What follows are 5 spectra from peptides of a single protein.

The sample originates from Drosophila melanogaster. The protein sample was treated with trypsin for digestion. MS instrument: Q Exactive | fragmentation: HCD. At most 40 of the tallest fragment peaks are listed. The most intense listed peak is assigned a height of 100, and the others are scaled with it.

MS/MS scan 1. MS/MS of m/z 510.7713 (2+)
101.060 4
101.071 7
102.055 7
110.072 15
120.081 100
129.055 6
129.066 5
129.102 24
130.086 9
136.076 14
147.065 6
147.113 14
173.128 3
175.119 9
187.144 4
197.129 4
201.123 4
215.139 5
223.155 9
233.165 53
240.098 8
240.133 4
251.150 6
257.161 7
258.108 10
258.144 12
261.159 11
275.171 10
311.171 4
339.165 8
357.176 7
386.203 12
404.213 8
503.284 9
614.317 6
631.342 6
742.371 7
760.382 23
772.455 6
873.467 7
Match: FLEQVEQK
How sure: 99%
Close rivals: nothing close
Peak assignments: 101.071 -> immonium Q | 102.055 -> immonium E | 120.081 -> immonium F | 129.102 -> y1-H2O | 130.086 -> y1-NH3 | 147.113 -> y1 | 233.165 -> a2 | 240.098 -> int EQ-H2O | 257.161 -> y2-H2O | 258.108 -> int EQ | 258.144 -> y2-NH3 | 261.159 -> b2 | 275.171 -> y2 | 339.165 -> int EQV-H2O | 357.176 -> int EQV | 386.203 -> y3-H2O | 404.213 -> y3 | 503.284 -> y4 | 614.317 -> y5-NH3 | 631.342 -> y5 | 742.371 -> y6-H2O | 760.382 -> y6 | 873.467 -> y7

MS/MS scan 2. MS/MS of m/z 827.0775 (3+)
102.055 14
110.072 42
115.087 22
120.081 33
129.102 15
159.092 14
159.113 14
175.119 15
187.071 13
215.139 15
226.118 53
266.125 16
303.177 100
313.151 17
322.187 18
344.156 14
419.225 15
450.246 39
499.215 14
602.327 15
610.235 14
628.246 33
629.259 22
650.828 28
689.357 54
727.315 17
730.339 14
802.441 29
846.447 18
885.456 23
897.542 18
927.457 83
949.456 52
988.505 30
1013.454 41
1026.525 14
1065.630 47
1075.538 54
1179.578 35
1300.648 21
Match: LAHQPLGEFGEPQSGEISAIDQR
How sure: 99%
Close rivals: nothing close
Peak assignments: 102.055 -> immonium E | 110.072 -> immonium H | 120.081 -> immonium F | 175.119 -> y1 | 187.071 -> int GE | 226.118 -> int QP | 266.125 -> int HQ | 303.177 -> y2 | 313.151 -> int PQS | 322.187 -> b3 | 450.246 -> b4 | 499.215 -> int PQSGE | 602.327 -> y5 | 650.828 -> y12++ | 689.357 -> y6 | 802.441 -> y7 | 846.447 -> b8 | 988.505 -> y9 | 1075.538 -> y10 | 1179.578 -> b11 | 1300.648 -> y12

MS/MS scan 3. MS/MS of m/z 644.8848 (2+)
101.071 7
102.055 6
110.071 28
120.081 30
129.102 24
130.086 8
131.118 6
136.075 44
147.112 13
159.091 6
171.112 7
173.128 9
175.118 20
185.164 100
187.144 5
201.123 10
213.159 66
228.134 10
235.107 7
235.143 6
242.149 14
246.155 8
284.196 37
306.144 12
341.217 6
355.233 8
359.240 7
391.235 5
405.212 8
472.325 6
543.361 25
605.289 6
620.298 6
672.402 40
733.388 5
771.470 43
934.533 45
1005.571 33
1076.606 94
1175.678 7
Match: IVAAYVEALIAR
How sure: 99%
Close rivals: nothing close
Peak assignments: 102.055 -> immonium E | 136.075 -> immonium Y | 171.112 -> int VA | 175.118 -> y1 | 185.164 -> a2 | 213.159 -> b2 | 235.107 -> int AY | 242.149 -> int VAA | 246.155 -> y2 | 284.196 -> b3 | 306.144 -> int AAY | 355.233 -> b4 | 359.240 -> y3 | 405.212 -> int VAAY | 472.325 -> y4 | 543.361 -> y5 | 672.402 -> y6 | 771.470 -> y7 | 934.533 -> y8 | 1005.571 -> y9 | 1076.606 -> y10 | 1175.678 -> y11

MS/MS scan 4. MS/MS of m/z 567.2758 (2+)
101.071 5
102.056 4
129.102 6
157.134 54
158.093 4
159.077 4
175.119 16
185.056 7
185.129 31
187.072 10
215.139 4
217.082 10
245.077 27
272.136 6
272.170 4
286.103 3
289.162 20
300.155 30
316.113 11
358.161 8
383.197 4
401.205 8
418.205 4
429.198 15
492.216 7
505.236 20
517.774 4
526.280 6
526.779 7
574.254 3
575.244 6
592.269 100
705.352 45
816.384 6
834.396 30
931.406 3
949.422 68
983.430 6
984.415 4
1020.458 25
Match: LADEISSENR
How sure: 99%
Close rivals: nothing close
Peak assignments: 102.056 -> immonium E | 157.134 -> a2 | 158.093 -> y1-NH3 | 159.077 -> int AD-CO | 175.119 -> y1 | 185.129 -> b2 | 187.072 -> int AD | 217.082 -> int SE | 245.077 -> int DE | 272.136 -> y2-NH3 | 289.162 -> y2 | 300.155 -> b3 | 316.113 -> int ADE | 358.161 -> int DEI | 401.205 -> a4 | 418.205 -> y3 | 429.198 -> b4 | 505.236 -> y4 | 574.254 -> y5-H2O | 575.244 -> y5-NH3 | 592.269 -> y5 | 705.352 -> y6 | 816.384 -> y7-H2O | 834.396 -> y7 | 931.406 -> y8-H2O | 949.422 -> y8 | 1020.458 -> y9

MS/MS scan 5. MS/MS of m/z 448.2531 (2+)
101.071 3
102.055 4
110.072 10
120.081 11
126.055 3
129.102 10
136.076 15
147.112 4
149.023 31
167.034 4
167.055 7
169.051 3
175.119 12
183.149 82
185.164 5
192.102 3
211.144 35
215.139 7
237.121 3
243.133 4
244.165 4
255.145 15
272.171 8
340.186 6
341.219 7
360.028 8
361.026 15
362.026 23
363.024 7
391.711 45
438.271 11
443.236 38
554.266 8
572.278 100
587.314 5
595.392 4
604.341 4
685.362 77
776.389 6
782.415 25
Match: LPIEGNPR
How sure: 99%
Close rivals: nothing close
Peak assignments: 102.055 -> immonium E | 175.119 -> y1 | 183.149 -> a2 | 211.144 -> b2 | 215.139 -> int IE-CO | 243.133 -> int IE | 255.145 -> y2-NH3 | 272.171 -> y2 | 340.186 -> int PIE | 391.711 -> y7++ | 443.236 -> y4 | 554.266 -> y5-H2O | 572.278 -> y5 | 685.362 -> y6 | 782.415 -> y7

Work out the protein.
Nuclear pore complex protein Nup107 (Nup107, Q9V466).

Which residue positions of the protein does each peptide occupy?
LPIEGNPR (312-319), IVAAYVEALIAR (487-498), FLEQVEQK (523-530), LAHQPLGEFGEPQSGEISAIDQR (560-582), LADEISSENR (797-806).

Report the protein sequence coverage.
In residues: 61 of 845, or 7%.